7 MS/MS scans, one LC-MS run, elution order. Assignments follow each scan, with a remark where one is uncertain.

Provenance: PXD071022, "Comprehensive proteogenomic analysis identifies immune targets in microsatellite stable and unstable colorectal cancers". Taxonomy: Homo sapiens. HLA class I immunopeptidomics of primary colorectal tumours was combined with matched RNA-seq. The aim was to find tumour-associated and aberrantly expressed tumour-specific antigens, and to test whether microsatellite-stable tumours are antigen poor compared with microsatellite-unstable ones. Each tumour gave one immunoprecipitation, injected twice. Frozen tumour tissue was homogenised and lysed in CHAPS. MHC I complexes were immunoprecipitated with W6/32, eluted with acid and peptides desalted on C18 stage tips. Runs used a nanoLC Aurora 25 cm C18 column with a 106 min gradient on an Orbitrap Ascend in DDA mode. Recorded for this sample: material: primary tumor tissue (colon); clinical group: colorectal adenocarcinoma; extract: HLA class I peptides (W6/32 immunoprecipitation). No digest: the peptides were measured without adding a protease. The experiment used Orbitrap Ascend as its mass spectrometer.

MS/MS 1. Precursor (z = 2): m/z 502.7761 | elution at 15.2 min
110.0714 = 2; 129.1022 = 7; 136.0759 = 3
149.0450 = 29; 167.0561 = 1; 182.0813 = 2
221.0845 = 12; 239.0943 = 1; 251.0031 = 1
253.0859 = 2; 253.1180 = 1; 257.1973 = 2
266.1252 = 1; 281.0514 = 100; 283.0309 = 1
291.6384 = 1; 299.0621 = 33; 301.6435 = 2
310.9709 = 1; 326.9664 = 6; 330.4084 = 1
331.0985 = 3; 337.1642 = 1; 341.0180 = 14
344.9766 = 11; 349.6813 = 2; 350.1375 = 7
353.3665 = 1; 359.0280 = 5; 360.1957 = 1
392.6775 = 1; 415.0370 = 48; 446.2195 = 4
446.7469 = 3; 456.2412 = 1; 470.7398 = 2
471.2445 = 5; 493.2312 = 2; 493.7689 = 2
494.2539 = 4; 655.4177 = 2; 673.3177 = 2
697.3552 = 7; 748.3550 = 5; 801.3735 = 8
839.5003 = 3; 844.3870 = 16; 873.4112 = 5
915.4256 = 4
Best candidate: KKPLSTPSM(+15.99)
Reliability: 0.90
Precursor error: +0.4 ppm
Explained intensity: 6%
Measured neutral mass: 1003.538 Da
Explained peaks:
ion	m/z
y2+	253.0859
b2+	257.1973
y3+	350.1375
parent-H2O++	493.7689
b6+	655.4177
y7+	748.3550
b8+	839.5003

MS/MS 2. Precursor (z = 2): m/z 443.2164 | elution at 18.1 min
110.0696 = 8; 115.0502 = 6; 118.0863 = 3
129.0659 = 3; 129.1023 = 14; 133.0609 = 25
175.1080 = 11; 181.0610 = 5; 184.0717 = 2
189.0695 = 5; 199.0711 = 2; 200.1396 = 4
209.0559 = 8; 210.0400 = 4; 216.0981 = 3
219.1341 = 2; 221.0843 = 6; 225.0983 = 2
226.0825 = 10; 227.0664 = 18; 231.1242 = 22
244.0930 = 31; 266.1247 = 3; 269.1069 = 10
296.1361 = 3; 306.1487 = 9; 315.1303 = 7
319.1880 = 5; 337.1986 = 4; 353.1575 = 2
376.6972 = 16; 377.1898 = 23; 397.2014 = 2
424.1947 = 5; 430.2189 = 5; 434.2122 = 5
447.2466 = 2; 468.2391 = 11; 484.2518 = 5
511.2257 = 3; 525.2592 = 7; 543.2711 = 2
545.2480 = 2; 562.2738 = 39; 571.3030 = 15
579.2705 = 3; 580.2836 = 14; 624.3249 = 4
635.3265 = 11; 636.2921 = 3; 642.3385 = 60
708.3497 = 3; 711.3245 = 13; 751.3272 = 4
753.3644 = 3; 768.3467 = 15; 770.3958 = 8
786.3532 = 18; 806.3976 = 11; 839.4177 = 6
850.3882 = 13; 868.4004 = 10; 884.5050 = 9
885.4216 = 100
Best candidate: DQAKHMGV
Reliability: 0.99
Precursor error: +0.9 ppm
Explained intensity: 63%
Measured neutral mass: 884.418 Da
Explained peaks:
ion	m/z
imm. H	110.0696
y1+	118.0863
y2+	175.1080
internal-MG	189.0695
internal-AK	200.1396
a2+	216.0981
b2-H2O+	226.0825
b2-NH3+	227.0664
b2+	244.0930
internal-HM	269.1069
y3+	306.1487
b3+	315.1303
internal-AKH	337.1986
y7-NH3++	377.1898
internal-KHM	397.2014
parent-H2O++	434.2122
internal-AKHM	468.2391
b5-H2O+	562.2738
y5+	571.3030
b5+	580.2836
y6+	642.3385
b6+	711.3245
b7-NH3+	751.3272
y7-NH3+	753.3644
b7+	768.3467
y7+	770.3958
parent+	885.4216

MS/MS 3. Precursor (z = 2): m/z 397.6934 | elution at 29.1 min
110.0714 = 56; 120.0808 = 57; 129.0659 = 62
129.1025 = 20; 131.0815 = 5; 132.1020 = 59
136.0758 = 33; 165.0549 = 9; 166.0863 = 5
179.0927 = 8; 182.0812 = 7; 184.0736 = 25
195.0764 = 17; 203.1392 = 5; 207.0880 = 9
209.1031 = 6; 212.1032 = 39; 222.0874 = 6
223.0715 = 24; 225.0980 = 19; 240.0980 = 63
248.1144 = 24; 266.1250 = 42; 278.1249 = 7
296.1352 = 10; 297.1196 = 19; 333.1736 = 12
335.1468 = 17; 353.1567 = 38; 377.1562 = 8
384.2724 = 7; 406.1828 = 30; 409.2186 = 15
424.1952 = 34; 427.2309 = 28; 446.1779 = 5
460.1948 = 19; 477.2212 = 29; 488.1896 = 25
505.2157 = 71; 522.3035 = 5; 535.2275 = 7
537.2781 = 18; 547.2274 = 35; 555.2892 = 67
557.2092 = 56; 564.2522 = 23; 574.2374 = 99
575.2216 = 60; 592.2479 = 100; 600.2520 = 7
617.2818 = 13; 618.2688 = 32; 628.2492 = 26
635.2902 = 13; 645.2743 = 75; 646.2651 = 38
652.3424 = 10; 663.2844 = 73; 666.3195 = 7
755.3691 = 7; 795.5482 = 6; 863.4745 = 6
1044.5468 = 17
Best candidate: (-17.03)-QQGAHSAL
Reliability: 0.99
Precursor error: +0.5 ppm
Explained intensity: 69%
Measured neutral mass: 793.372 Da
Explained peaks:
ion	m/z
imm. H	110.0714
internal-GA	129.0659
y1+	132.1020
y2+	203.1392
internal-HS-H2O	207.0880
internal-AH	209.1031
a2+	212.1032
b2-H2O+	222.0874
b2-NH3+	223.0715
internal-HS	225.0980
b2+	240.0980
internal-GAH	266.1250
internal-AHS-H2O	278.1249
internal-AHS	296.1352
b3+	297.1196
y7-H2O++	333.1736
internal-GAHS	353.1567
y4-H2O+	409.2186
y4+	427.2309
a5+	477.2212
b5-NH3+	488.1896
b5+	505.2157
y6-H2O+	537.2781
y6+	555.2892
a6+	564.2522
b6-H2O+	574.2374
b6-NH3+	575.2216
b6+	592.2479
a7+	635.2902
b7-H2O+	645.2743
b7-NH3+	646.2651
b7+	663.2844
y7-NH3+	666.3195

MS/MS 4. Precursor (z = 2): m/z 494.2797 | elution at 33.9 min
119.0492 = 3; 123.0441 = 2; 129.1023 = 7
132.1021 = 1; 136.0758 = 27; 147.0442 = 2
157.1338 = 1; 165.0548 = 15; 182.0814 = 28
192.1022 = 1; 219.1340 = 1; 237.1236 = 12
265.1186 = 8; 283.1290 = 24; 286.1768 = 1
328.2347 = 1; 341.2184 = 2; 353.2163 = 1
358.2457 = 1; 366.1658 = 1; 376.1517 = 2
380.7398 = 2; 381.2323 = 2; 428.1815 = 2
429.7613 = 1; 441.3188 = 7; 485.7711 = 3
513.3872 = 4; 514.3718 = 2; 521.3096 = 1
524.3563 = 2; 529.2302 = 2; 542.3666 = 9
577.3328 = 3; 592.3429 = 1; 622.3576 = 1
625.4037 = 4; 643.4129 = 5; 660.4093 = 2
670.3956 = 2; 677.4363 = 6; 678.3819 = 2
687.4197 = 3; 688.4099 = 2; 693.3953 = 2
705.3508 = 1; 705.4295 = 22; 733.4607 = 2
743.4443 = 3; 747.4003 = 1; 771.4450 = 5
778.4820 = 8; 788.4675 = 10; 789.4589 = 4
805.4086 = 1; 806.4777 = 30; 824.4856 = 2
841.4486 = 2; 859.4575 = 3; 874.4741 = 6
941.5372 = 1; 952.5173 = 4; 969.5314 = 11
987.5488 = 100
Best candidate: KKAITYTY
Reliability: 0.99
Precursor error: +1.2 ppm
Explained intensity: 72%
Measured neutral mass: 986.545 Da
Explained peaks:
ion	m/z
imm. Y	136.0758
y1+	182.0814
y2-H2O+	265.1186
y2+	283.1290
internal-AIT	286.1768
b3+	328.2347
b6++	353.2163
internal-TYT	366.1658
y3-H2O+	428.1815
b4+	441.3188
parent-NH3++	485.7711
a5+	514.3718
b5-H2O+	524.3563
y4-H2O+	529.2302
b5+	542.3666
a6+	677.4363
b6-H2O+	687.4197
b6-NH3+	688.4099
b6+	705.4295
a7+	778.4820
b7-H2O+	788.4675
b7-NH3+	789.4589
b7+	806.4777
y7-H2O+	841.4486
y7+	859.4575
parent+	987.5488

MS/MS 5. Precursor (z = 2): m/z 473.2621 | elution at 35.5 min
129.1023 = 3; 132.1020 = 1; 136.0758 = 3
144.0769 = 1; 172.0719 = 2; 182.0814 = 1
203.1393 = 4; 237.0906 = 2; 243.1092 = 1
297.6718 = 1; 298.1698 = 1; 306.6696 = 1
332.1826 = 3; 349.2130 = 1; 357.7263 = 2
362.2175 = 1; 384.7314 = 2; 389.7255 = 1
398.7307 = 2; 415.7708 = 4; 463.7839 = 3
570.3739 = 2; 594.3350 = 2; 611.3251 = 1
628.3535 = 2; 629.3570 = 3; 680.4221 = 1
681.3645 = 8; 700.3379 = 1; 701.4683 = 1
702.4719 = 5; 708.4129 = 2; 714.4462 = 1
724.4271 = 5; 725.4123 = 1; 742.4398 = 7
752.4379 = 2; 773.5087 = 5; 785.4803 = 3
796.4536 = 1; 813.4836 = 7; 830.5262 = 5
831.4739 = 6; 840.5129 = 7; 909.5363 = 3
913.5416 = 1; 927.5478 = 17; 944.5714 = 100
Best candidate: KQTVHSVF
Reliability: 0.60
Measured neutral mass: 944.510 Da
Explained peaks:
ion	m/z
b5++	297.6718
b6-H2O++	332.1826
b5+	594.3350
b6+	681.3645

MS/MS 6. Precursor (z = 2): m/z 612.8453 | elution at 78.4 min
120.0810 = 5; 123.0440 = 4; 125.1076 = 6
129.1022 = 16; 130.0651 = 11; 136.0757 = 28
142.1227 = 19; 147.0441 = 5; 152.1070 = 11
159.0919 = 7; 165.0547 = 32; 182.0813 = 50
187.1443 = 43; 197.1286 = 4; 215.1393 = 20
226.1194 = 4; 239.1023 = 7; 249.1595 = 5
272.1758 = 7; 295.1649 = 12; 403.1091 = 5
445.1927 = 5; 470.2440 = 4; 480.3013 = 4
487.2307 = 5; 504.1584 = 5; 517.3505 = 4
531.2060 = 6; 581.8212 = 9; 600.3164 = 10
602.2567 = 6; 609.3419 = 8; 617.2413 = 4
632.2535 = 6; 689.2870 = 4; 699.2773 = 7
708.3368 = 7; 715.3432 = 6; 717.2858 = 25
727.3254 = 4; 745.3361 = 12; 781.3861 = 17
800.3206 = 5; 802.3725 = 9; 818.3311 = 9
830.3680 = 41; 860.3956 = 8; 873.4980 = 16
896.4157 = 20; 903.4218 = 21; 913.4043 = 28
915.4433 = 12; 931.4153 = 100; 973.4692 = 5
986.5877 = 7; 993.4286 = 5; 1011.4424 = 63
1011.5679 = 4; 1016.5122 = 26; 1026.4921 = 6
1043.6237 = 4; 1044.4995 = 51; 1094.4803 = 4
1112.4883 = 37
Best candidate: KKFLPGMAIGY
Reliability: 0.90
Precursor error: +2.0 ppm
Explained intensity: 14%
Measured neutral mass: 1223.676 Da
Explained peaks:
ion	m/z
imm. F	120.0810
imm. Y	136.0757
y1+	182.0813
y2+	239.1023
b4+	517.3505
y7+	708.3368
b8+	873.4980
b9+	986.5877
b10+	1043.6237

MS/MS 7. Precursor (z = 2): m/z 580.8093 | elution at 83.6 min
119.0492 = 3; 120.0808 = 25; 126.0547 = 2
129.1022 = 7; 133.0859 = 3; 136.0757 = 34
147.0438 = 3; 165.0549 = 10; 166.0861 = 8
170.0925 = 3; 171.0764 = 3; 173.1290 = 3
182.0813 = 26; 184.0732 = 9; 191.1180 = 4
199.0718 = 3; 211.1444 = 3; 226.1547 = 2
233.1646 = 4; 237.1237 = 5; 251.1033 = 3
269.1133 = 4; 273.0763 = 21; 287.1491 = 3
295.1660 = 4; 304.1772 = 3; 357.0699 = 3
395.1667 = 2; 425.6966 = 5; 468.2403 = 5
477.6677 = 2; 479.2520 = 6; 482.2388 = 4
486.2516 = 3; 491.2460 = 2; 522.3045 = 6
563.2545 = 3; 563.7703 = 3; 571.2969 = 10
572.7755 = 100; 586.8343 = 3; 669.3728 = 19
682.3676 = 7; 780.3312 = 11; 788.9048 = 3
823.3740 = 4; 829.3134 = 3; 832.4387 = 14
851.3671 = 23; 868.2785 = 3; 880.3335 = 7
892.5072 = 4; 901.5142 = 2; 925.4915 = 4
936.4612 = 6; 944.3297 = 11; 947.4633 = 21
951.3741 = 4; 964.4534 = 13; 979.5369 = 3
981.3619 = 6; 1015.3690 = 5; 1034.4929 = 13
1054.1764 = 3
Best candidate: GKWNPVPLSY
Reliability: 0.90
Precursor error: +1.3 ppm
Explained intensity: 18%
Measured neutral mass: 1159.604 Da
Explained peaks:
ion	m/z
imm. Y	136.0757
y1+	182.0813
y2-H2O+	251.1033
y2+	269.1133
b4-H2O+	468.2403
y4+	479.2520
b4+	486.2516
b6+	682.3676
b8+	892.5072
b9+	979.5369
Probable co-eluting peptide: QSDYFRALY (2+), giving y2+ 295.1660, y4+ 522.3045, y5+ 669.3728, y6+ 832.4387, y7+ 947.4633, y8+ 1034.4929